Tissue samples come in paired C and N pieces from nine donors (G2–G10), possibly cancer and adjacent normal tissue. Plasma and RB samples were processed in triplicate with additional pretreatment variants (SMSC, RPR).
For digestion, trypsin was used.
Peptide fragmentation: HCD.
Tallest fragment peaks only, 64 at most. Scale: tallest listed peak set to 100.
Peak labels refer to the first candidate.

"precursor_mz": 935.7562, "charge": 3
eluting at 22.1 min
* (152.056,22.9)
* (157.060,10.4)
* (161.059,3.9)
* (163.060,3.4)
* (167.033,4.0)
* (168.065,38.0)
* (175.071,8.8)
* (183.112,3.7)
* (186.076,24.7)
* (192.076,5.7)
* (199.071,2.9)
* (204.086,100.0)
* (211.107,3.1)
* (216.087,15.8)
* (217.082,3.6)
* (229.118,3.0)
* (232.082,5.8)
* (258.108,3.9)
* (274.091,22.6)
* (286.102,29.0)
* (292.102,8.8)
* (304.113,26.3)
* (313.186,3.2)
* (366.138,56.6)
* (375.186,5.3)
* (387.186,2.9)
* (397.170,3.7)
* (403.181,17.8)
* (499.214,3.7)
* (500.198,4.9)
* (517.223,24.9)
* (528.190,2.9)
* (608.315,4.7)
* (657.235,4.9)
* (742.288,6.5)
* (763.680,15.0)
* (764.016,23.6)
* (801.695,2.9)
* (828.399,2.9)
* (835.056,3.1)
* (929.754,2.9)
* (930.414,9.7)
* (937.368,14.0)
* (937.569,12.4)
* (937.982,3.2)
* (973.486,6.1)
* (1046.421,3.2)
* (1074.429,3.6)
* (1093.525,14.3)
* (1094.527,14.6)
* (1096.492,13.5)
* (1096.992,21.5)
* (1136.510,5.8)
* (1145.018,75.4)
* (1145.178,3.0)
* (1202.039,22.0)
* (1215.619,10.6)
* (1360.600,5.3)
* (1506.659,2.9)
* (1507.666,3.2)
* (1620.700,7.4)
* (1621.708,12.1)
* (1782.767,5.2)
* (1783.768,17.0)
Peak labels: y21++ = 1145.018 | b3-H2O+ = 286.102 | b3+ = 304.113 | b5+ = 517.223 | y22++ = 1202.039 | y20++ 13C = 1096.992 | b4+ = 403.181 | y20++ = 1096.492 | y10+ = 1215.619 | b2-H2O+ = 157.060 | b2+ = 175.071 | y21-NH3++ = 1136.510 | a4+ = 375.186 | b5-NH3+ = 500.198 | y10++ = 608.315 | b5-H2O+ = 499.214 | int PPSD = 397.170 | int PSK = 313.186 | y3-NH3+ = 387.186 | prec-H2O+++ = 929.754
Peptide: SSEVNPPSDETDSSSAPSKEQLEQEK (0.60)
Measured neutral mass: 2804.247 Da